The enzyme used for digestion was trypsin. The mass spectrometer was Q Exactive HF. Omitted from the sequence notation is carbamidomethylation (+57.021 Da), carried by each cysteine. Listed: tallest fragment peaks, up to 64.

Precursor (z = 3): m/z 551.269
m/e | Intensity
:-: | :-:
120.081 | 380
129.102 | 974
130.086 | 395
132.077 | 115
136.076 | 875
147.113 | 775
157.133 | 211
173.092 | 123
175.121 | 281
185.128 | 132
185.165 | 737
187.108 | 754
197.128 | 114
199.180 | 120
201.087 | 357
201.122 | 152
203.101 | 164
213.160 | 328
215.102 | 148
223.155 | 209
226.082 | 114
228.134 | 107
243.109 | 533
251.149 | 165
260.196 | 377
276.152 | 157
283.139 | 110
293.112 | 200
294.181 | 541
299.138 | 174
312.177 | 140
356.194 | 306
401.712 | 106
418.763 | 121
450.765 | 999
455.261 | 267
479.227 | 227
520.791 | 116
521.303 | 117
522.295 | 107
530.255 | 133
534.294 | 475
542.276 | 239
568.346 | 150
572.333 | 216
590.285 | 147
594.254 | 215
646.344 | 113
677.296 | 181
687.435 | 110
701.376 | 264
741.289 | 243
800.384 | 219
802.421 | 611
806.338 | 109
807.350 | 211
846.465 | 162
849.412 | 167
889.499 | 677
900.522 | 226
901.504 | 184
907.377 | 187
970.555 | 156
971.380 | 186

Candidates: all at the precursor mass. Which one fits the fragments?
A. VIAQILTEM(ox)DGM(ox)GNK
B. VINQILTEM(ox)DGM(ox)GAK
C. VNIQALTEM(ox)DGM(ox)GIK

The peptide is VINQILTEM(ox)DGM(ox)GAK (B). Count of matched b and y ions: 2 for A, 8 for B and 3 for C.

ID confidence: 90%
Ion assignments: [(129.102, "y1-H2O"), (130.086, "y1-NH3"), (147.113, "y1"), (185.165, "a2"), (201.122, "y2-NH3"), (213.160, "b2"), (356.194, "int INQ"), (455.261, "b4"), (479.227, "y5"), (530.255, "y6-CH4SO"), (568.346, "b5"), (594.254, "y6"), (677.296, "y7-CH4SO"), (741.289, "y7"), (806.338, "y8-CH4SO"), (907.377, "y9-CH4SO"), (971.380, "y9")]